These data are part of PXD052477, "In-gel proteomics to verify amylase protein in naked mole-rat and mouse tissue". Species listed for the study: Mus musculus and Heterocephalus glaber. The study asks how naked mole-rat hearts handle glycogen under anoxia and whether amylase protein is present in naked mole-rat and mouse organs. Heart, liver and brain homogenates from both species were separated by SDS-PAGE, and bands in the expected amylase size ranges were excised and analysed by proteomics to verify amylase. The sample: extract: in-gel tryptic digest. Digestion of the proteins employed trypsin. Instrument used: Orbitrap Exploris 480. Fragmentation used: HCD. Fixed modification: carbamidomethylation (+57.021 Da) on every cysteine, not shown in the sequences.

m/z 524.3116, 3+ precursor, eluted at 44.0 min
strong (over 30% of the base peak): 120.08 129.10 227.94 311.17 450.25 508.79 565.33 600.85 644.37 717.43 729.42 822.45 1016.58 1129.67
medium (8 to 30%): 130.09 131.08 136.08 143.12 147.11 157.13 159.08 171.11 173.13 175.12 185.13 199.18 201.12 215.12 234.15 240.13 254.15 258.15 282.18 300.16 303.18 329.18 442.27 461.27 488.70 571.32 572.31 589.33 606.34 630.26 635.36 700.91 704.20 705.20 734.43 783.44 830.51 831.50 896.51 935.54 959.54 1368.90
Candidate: LGLSALGELKQNLSK (prob. 99%)
Mods: none
Formula: C69H123N19O22
Precursor error: +2.5 ppm
Intensity explained: 59%
Bonds covered: 12 of 14
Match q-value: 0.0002
Order taken from the database: G7-E8, N12-L13
Assigned peaks: y9 1016.58; y12++ 644.37; y10++ 565.33; y9++ 508.79; y14++ 729.42; y11++ 600.85; y1-H2O 129.10; y6 717.43; y10 1129.67; b2 171.11; y2 234.15; y7 830.51; y5 589.33; a2 143.12; y1 147.11; internal GLSA 329.18; internal LS-CO 173.13; internal LGE 300.16; y4 461.27; internal GLS 258.15; internal LS 201.12; y13++ 700.91; y5-H2O 571.32; y12-H2O++ 635.36; internal AL 185.13; internal AL-CO 157.13; y5-NH3 572.31; b5 442.27; internal SA-CO 131.08; y1-NH3 130.09; internal GLS-H2O 240.13; internal SA 159.08